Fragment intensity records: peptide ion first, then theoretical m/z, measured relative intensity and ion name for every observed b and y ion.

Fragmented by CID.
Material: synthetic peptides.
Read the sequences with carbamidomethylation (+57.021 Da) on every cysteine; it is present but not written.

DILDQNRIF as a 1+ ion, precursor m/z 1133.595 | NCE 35
[
435.271 | 1.0 = y3
549.314 | 2.0 = y4
585.288 | 1.0 = b5
677.373 | 69.0 = y5
792.400 | 5.0 = y6
855.432 | 31.0 = b7
905.484 | 4.0 = y7
968.516 | 18.0 = b8
1018.568 | 100.0 = y8
]

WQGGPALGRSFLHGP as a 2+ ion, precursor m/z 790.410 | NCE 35
[
310.151 | 7.0 = y3
315.145 | 3.0 = b2
423.235 | 2.0 = y4
570.303 | 2.0 = y5
576.320 | 5.0 = y11^2
579.296 | 2.0 = b11^2
604.830 | 3.0 = y12^2
633.341 | 17.0 = y13^2
635.838 | 2.0 = b12^2
657.336 | 2.0 = y6
697.370 | 5.0 = y14^2
704.368 | 100.0 = b13^2
710.362 | 5.0 = b7
732.878 | 82.0 = b14^2
767.383 | 3.0 = b8
813.437 | 2.0 = y7
870.458 | 14.0 = y8
923.485 | 3.0 = b9
983.542 | 4.0 = y9
1010.517 | 2.0 = b10
1151.632 | 7.0 = y11
1157.585 | 7.0 = b11
1208.653 | 3.0 = y12
1265.675 | 15.0 = y13
1270.669 | 23.0 = b12
1407.728 | 2.0 = b13
]

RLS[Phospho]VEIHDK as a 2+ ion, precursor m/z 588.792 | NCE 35
[
256.645 | 4.0 = y4^2
262.140 | 26.0 = y2
270.192 | 33.0 = b2
321.166 | 4.0 = y5^2
333.155 | 5.0 = b5^2
370.701 | 7.0 = y6^2
389.697 | 10.0 = b6^2
399.199 | 41.0 = y3
437.191 | 11.0 = b3
454.200 | 2.0 = y7^2
458.226 | 24.0 = b7^2
510.742 | 16.0 = y8^2
512.283 | 58.0 = y4
515.740 | 100.0 = b8^2
536.259 | 20.0 = b4
641.325 | 20.0 = y5
665.302 | 42.0 = b5
740.394 | 37.0 = y6
778.386 | 36.0 = b6
907.392 | 25.0 = y7
915.445 | 31.0 = b7
1020.476 | 3.0 = y8
1030.472 | 34.0 = b8
]

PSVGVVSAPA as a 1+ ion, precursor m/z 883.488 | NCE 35
[
341.182 | 1.2 = b4
440.250 | 10.7 = b5
539.319 | 40.5 = b6
626.351 | 10.7 = b7
697.388 | 100.0 = b8
699.404 | 2.4 = y8
794.441 | 6.0 = b9
]

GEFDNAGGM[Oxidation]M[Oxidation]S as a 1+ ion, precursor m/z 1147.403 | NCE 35
[
400.121 | 16.0 = y3
449.167 | 2.0 = b4
457.142 | 14.0 = y4
514.164 | 74.0 = y5
563.210 | 3.0 = b5
585.201 | 56.0 = y6
634.247 | 15.0 = b6
691.268 | 9.0 = b7
699.244 | 49.0 = y7
748.290 | 8.0 = b8
814.271 | 41.0 = y8
895.325 | 36.0 = b9
961.339 | 100.0 = y9
1042.360 | 64.0 = b10
1090.382 | 1.0 = y10
]

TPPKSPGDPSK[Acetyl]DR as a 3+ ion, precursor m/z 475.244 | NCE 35
[
175.119 | 1.0 = y1
199.108 | 14.0 = b2
290.146 | 1.0 = y2
322.672 | 41.0 = y5^2
380.185 | 3.0 = y6^2
390.698 | 22.0 = b8^2
439.224 | 1.0 = b9^2
457.222 | 9.0 = y8^2
460.251 | 8.0 = y3
500.738 | 1.0 = y9^2
547.283 | 6.0 = y4
564.786 | 3.0 = y10^2
613.312 | 100.0 = y11^2
625.307 | 2.0 = b12^2
644.336 | 26.0 = y5
661.839 | 3.0 = y12^2
665.362 | 1.0 = b7
780.389 | 13.0 = b8
913.437 | 2.0 = y8
1000.469 | 2.0 = y9
]

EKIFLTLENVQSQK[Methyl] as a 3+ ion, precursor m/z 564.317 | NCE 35
[
161.128 | 2.0 = y1
186.118 | 2.0 = b3^2
188.613 | 3.0 = y3^2
252.642 | 8.0 = y4^2
289.187 | 5.0 = y2
302.177 | 7.0 = y5^2
316.194 | 1.0 = b5^2
359.198 | 12.0 = y6^2
366.718 | 2.0 = b6^2
371.229 | 6.0 = b3
376.219 | 45.0 = y3
423.260 | 10.0 = b7^2
423.719 | 20.0 = y7^2
480.261 | 32.0 = y8^2
487.781 | 25.0 = b8^2
504.278 | 100.0 = y4
518.297 | 8.0 = b4
530.785 | 33.0 = y9^2
544.803 | 33.0 = b9^2
587.327 | 13.0 = y10^2
594.337 | 43.0 = b10^2
603.346 | 26.0 = y5
631.381 | 14.0 = b5
658.366 | 26.0 = b11^2
660.862 | 9.0 = y11^2
701.882 | 7.0 = b12^2
717.389 | 62.0 = y6
732.429 | 18.0 = b6
765.912 | 13.0 = b13^2
781.451 | 12.0 = y13^2
845.513 | 12.0 = b7
846.432 | 25.0 = y7
959.516 | 4.0 = y8
974.556 | 7.0 = b8
1088.599 | 5.0 = b9
1187.667 | 2.0 = b10
]